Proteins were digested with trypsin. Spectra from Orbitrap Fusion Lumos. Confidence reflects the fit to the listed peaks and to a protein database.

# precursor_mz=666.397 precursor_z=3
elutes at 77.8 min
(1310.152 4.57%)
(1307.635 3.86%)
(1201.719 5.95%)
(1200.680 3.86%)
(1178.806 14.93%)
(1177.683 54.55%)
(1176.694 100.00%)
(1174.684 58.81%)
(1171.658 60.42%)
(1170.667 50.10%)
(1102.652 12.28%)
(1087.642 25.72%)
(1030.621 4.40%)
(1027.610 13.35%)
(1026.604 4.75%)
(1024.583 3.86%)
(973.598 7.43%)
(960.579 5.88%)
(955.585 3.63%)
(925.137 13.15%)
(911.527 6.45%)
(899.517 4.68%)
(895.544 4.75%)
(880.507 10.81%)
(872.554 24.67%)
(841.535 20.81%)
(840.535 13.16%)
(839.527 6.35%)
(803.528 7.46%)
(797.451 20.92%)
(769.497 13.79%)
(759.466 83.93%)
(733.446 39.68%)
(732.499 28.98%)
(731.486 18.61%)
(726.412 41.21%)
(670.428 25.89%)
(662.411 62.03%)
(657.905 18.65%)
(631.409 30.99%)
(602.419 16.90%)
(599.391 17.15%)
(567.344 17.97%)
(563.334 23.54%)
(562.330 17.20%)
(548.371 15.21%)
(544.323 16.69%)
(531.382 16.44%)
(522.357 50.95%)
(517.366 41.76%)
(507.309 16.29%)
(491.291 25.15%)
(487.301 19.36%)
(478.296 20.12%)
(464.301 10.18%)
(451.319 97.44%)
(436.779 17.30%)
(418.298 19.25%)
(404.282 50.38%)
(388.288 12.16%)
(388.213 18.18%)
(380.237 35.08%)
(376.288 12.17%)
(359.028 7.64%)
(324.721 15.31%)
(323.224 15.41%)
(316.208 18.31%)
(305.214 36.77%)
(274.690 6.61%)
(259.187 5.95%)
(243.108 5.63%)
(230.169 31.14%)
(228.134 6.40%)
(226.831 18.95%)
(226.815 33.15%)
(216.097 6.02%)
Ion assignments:
451.319	y1
522.357	y2
726.412	y4
797.451	y5
1024.583	y8
404.282	b1
517.366	b2
631.409	b3
759.466	b4
872.554	b5
973.598	b6
1030.621	b7
1087.642	b8
662.411	y4-CH4SO
960.579	y8-CH4SO
955.585	b6-H2O
376.288	a1
216.097	internal TGG
228.134	internal GGL
305.214	whole tag
Candidates, best first:
1) [+304.2071]-VINQLTGGLAGM[+15.9949]AK[+304.2071] [99%]
Formula: C75[13C]14H155N19[15N]4O25S
Calculated monoisotopic mass: 1996.1636 Da
Share of listed intensity explained: 36%
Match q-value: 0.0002
Order not shown by the fragments: G11-M12